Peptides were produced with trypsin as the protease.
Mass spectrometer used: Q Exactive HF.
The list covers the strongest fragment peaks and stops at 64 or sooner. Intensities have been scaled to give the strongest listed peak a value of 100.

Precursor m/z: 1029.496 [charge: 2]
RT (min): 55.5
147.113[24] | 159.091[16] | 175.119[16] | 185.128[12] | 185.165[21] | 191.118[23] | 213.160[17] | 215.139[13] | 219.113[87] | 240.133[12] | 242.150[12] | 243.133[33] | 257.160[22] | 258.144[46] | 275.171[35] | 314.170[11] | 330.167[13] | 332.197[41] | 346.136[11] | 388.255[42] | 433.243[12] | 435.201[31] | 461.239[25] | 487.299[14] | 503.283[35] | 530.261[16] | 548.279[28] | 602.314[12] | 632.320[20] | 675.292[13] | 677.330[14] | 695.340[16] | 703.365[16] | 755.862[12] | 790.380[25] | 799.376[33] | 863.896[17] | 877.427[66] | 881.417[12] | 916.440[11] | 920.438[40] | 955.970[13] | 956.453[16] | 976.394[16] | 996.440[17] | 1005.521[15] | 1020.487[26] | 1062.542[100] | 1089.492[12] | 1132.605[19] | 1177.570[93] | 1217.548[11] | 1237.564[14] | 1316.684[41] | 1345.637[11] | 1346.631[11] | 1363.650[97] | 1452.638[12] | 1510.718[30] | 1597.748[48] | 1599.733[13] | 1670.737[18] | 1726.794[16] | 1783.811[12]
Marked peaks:
1062.542  y10+
1363.650  y12+
1177.570  y11+
219.113  b2+
877.427  y8+
1597.748  y14+
258.144  y2-NH3+
388.255  y3+
332.197  b3+
920.438  y16++
503.283  y4+
275.171  y2+
243.133  int LE
799.376  y14++
1510.718  y13+
1020.487  parent-H2O++
461.239  b4+
147.113  y1+
191.118  a2+
257.160  y2-H2O+
632.320  y5+
1670.737  b15+
863.896  y15++
996.440  b8+
703.365  y6+
695.340  b6+
159.091  W immonium
530.261  b5-H2O+
1726.794  y15+
1005.521  y9+
677.330  b6-H2O+
330.167  int LES
215.139  int LE-CO
955.970  y17++
755.862  y13++
242.150  int LQ
881.417  b7+
433.243  a4+
1783.811  b16+
185.128  int AL
314.170  int ALE
1346.631  y12-NH3+
1345.637  y12-H2O+
Possible peptides:
1) FALESFWDGKSSAEDLQK - 0.99
PTMs: none
Elemental formula: C93H136N22O31
Calculated mass: 2056.9742 Da
Intensity explained: 78%
Cleavages seen: 16 of 17